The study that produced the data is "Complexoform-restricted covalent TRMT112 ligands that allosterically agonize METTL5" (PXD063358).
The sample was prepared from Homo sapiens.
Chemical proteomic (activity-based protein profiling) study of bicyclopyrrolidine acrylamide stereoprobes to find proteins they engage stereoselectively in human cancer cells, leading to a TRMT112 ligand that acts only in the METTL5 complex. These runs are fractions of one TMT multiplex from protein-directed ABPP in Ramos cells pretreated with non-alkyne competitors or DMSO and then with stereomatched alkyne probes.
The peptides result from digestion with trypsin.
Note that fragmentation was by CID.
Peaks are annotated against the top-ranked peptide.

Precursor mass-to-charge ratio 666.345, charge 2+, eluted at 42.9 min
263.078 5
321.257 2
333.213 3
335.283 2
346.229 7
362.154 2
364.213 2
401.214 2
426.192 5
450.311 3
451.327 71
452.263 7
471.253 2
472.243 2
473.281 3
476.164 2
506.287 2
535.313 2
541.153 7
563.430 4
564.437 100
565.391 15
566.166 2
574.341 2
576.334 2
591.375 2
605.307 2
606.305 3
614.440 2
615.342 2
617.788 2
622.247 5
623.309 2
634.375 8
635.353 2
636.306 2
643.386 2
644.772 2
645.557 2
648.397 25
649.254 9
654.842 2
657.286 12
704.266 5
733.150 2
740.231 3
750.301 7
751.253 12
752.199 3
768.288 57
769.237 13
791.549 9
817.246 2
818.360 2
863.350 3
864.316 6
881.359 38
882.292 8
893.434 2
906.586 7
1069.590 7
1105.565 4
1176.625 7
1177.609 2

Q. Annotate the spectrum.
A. 263.078 is b2, 451.327 is y1, 535.313 is y6^2+, 541.153 is b4, 750.301 is b6-H2O, 751.253 is b6-NH3, 768.288 is b6, 791.549 is y4, 863.350 is b7-H2O, 864.316 is b7-NH3, 881.359 is b7, 906.586 is y5, 1069.590 is y6

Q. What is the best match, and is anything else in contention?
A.
* DM[Oxidation]YDQVLK[TMTpro] (near certain, 98%)

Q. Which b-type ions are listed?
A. b2, b4, b6 and b7.

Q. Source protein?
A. Acetyl-CoA carboxylase 1 (ACACA, Q13085), residues 2055 to 2062; the same sequence is also encoded elsewhere (other genes: 1).